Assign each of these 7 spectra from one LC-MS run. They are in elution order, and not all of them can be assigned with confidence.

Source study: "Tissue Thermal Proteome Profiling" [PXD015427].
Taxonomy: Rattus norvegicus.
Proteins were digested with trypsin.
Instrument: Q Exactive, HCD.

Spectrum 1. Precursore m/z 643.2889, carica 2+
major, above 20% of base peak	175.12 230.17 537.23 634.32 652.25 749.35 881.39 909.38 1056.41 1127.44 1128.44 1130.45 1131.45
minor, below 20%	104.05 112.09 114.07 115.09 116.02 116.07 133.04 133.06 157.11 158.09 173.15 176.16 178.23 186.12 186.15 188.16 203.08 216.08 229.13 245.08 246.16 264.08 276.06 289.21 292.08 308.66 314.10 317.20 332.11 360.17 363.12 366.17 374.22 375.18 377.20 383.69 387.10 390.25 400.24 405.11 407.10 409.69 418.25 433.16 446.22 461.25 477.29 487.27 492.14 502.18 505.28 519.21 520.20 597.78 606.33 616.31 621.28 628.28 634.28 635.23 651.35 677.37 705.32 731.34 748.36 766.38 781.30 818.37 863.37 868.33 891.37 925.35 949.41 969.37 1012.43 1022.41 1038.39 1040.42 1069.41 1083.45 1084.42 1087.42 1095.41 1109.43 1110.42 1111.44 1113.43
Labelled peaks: 175.12 (y1), 246.16 (y2), 377.20 (y3), 537.23 (y4), 652.25 (y5), 781.30 (y6), 868.33 (y7), 969.37 (y8), 317.20 (b1), 418.25 (b2), 505.28 (b3), 634.32 (b4), 749.35 (b5), 909.38 (b6), 1040.42 (b7), 157.11 (y1-H2O), 158.09 (y1-NH3), 229.13 (y2-NH3), 360.17 (y3-NH3), 519.21 (y4-H2O), 520.20 (y4-NH3), 635.23 (y5-NH3), 400.24 (b2-H2O), 487.27 (b3-H2O), 616.31 (b4-H2O), 731.34 (b5-H2O), 891.37 (b6-H2O), 1022.41 (b7-H2O), 289.21 (a1), 390.25 (a2), 477.29 (a3), 606.33 (a4), 881.39 (a6), 1012.43 (a7), 634.28 (parent-H2O++), 203.08 (internal MA), 245.08 (internal ED), 264.08 (internal C[+57.0215]M-CO), 276.06 (internal DC[+57.0215]), 292.08 (internal C[+57.0215]M), 314.10 (internal SED-H2O), 332.11 (internal SED), 363.12 (internal C[+57.0215]MA), 387.10 (internal EDC[+57.0215]-H2O), 405.11 (internal EDC[+57.0215]), 407.10 (internal DC[+57.0215]M), 433.16 (internal TSED), 492.14 (internal SEDC[+57.0215]), 104.05 (imm M), 112.09 (imm R-NH3), 133.04 (imm C(cam)), 230.17 (cleaved tag)
First choice: [+229.1629]-STSEDC[+57.0215]MAR
Confidence: almost certain
Modified residues: a TMT 6/10/11-plex tag on the N-terminus and carbamidomethylation on C6; Formula: C46[13C]4H85N14[15N]O20S2; Organism: Rattus norvegicus

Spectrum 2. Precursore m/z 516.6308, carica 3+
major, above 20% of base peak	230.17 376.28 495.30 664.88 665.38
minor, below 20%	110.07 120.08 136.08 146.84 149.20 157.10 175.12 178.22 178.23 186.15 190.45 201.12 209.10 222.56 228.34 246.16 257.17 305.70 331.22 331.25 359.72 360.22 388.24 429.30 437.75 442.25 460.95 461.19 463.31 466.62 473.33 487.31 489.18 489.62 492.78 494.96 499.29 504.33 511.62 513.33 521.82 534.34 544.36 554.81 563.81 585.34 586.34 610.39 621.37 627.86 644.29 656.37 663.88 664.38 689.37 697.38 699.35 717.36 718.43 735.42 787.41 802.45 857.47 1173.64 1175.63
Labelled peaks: 376.28 (y1), 513.33 (y2), 257.17 (y2++), 610.39 (y3), 305.70 (y3++), 521.82 (y6++), 586.34 (y7++), 442.25 (b2-CH4SO), 495.30 (parent-CH4SO+++), 110.07 (imm H), 136.08 (imm Y), 230.17 (cleaved tag)
First choice: [+229.1629]-M[+15.9949]EIYRPHK[+229.1629]
Confidence: highly likely
Modified residues: a TMT 6/10/11-plex tag on the N-terminus, oxidation on M1 and a TMT 6/10/11-plex tag on K8; Formula: C64[13C]8H116N16[15N]2O17S

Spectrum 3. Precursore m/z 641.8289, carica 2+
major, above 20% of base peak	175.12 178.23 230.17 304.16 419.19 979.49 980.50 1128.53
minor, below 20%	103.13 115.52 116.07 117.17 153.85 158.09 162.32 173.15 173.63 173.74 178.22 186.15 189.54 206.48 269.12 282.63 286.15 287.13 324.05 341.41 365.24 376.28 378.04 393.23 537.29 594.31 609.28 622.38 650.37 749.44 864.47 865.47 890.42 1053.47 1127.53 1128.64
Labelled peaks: 175.12 (y1), 304.16 (y2), 419.19 (y3), 890.42 (y8), 393.23 (b1), 537.29 (b3), 650.37 (b4), 749.44 (b5), 864.47 (b6), 979.49 (b7), 158.09 (y1-NH3), 286.15 (y2-H2O), 287.13 (y2-NH3), 365.24 (a1), 622.38 (a4), 230.17 (cleaved tag), 865.47 (b6 13C), 980.50 (b7 13C)
First choice: [+229.1629]-YGSIVDDER
Confidence: almost certain
Modified residues: a TMT 6/10/11-plex tag on the N-terminus; Formula: C52[13C]4H88N13[15N]O20; Organism: Rattus norvegicus

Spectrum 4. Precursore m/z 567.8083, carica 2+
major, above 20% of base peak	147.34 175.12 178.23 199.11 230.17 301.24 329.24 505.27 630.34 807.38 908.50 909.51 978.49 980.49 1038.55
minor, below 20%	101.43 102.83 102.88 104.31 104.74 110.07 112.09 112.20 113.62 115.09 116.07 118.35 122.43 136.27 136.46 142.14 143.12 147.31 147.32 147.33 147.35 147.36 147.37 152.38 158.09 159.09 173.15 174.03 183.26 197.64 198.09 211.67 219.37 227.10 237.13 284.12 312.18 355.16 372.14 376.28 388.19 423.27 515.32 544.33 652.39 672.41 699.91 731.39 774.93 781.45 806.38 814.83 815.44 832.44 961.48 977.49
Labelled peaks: 175.12 (y1), 505.27 (y5), 806.38 (y7), 329.24 (b1), 515.32 (b2), 630.34 (b3), 731.39 (b4), 832.44 (b5), 158.09 (y1-NH3), 301.24 (a1), 112.09 (imm R-NH3), 159.09 (imm W), 230.17 (cleaved tag)
First choice: [+229.1629]-VWDTTAGR
Confidence: highly likely
Modified residues: a TMT 6/10/11-plex tag on the N-terminus; Formula: C47[13C]4H80N13[15N]O15

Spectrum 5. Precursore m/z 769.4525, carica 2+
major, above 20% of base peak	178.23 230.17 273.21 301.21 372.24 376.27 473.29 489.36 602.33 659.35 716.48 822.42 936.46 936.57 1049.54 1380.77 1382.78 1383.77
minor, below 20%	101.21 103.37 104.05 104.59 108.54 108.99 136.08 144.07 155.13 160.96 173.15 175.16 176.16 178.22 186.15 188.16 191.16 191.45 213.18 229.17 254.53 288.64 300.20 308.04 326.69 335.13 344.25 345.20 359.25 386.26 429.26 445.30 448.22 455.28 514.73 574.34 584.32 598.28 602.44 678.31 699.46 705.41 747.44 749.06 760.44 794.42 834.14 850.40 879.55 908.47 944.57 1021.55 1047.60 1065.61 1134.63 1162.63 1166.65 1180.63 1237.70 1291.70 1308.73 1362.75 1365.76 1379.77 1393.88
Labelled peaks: 376.27 (y1), 489.36 (y2), 602.44 (y3), 716.48 (y4), 879.55 (y5), 936.57 (y6), 1065.61 (y7), 1166.65 (y8), 1237.70 (y9), 301.21 (b1), 372.24 (b2), 473.29 (b3), 602.33 (b4), 659.35 (b5), 822.42 (b6), 936.46 (b7), 1049.54 (b8), 1162.63 (b9), 359.25 (y1-NH3), 699.46 (y4-NH3), 1047.60 (y7-H2O), 455.28 (b3-H2O), 584.32 (b4-H2O), 273.21 (a1), 344.25 (a2), 445.30 (a3), 574.34 (a4), 794.42 (a6), 908.47 (a7), 1021.55 (a8), 1134.63 (a9), 760.44 (parent-H2O++), 335.13 (internal GYN), 448.22 (internal GYNI), 136.08 (imm Y), 230.17 (cleaved tag)
First choice: [+229.1629]-AATEGYNILK[+229.1629]
Confidence: almost certain
Modified residues: a TMT 6/10/11-plex tag on the N-terminus and a TMT 6/10/11-plex tag on K10; Formula: C64[13C]8H118N14[15N]2O20; Organism: Rattus norvegicus

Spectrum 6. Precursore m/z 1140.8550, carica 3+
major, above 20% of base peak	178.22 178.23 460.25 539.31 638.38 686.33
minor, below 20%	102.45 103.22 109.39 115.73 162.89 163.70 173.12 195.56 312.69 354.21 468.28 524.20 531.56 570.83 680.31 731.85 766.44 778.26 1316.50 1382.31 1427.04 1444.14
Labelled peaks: 460.25 (y4), 468.28 (b2), 539.31 (b3), 638.38 (b4), 686.33 (b11++), 354.21 (b5-H2O++)
First choice: [+229.1629]-THAVSVSETDDYAEIIDEEDTYTM[+15.9949]PSTR
Confidence: about even

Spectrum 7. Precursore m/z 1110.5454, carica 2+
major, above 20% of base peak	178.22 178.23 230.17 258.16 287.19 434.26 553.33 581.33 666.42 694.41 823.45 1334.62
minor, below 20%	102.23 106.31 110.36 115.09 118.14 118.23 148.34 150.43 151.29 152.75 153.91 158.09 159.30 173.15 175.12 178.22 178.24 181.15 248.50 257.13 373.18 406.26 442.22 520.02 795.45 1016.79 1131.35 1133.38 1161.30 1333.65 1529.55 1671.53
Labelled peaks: 175.12 (y1), 287.19 (b1), 434.26 (b2), 581.33 (b3), 694.41 (b4), 823.45 (b5), 158.09 (y1-NH3), 258.16 (y2-CH4SO), 373.18 (y3-CH4SO), 406.26 (a2), 553.33 (a3), 666.42 (a4), 795.45 (a5), 230.17 (cleaved tag)
First choice: [+229.1629]-GFFIEPTVFSNVTDDM[+15.9949]R
Confidence: highly likely
Modified residues: a TMT 6/10/11-plex tag on the N-terminus and oxidation on M16; Formula: C97[13C]4H151N22[15N]O31S; Organism: Rattus norvegicus